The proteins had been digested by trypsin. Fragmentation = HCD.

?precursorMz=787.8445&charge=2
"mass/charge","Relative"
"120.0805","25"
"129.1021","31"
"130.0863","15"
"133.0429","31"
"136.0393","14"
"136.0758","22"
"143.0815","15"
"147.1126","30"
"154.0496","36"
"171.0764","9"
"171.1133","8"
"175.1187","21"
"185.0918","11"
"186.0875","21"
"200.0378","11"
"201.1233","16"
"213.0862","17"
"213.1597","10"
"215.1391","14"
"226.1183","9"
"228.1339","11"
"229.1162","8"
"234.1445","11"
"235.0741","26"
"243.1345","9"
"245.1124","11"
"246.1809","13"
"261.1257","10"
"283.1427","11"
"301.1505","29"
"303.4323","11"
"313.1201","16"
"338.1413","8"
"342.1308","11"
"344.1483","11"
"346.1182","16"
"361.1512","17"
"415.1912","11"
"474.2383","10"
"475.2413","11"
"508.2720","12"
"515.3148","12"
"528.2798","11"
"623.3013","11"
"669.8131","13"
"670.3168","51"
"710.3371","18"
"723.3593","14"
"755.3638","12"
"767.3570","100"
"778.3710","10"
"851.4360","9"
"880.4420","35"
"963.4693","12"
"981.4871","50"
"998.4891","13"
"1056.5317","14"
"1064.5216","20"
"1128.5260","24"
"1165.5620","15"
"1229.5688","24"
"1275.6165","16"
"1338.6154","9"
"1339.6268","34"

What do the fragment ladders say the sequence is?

For the precursor at m/z 787.8445 in charge state 2+, the neutral mass is 1573.674 Da.

From a start of water plus a proton (19.018), the y ions read from the C-terminal end:
y1 147.1126: +128.0948 = K
y2 246.1809: +99.0683 = V
y4 508.2720: +262.0911 = a gap, perhaps D + F, or M + M
y5 623.3013: +115.0293 = D
y6 710.3371: +87.0358 = S
y7 767.3570: +57.0199 = G
y8 880.4420: +113.0850 = L/I
y9 981.4871: +101.0451 = T
y10 1128.5260: +147.0389 = M(+15.99)
y11 1229.5688: +101.0428 = T
Step from the last y ion to MH+: 345.11 = a gap (residues unknown)

For the b series, read from the N-terminus and start from a proton (1.007):
b2 186.0875: +185.0802 = a gap, perhaps A + N, or G + Q
b3 346.1182: +160.0307 = C(+57.02)

Reading, N- to C-terminus: (185.0802 Da)C[Carbamidomethyl]TM[Oxidation]TLGSD(262.0911 Da)VK (unresolved stretches are given as masses). Each L may be isoleucine.

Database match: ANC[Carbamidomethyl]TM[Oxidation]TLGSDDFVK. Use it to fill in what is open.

- AN: calculated 185.080, observed 185.0802
- DF: calculated 262.095, observed 262.0911
Peptide mass: 1573.675 Da (calculated).

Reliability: 99%
Ions assigned:
767.3570 → y7
981.4871 → y9
880.4420 → y8
129.1021 → y1-H2O
133.0429 → imm(C(cam))
147.1126 → y1
120.0805 → imm(F)
1229.5688 → y11
1128.5260 → y10
186.0875 → b2
1064.5216 → y10-CH4SO
710.3371 → y6
346.1182 → b3
130.0863 → y1-NH3
246.1809 → y2
963.4693 → y9-H2O
508.2720 → y4
623.3013 → y5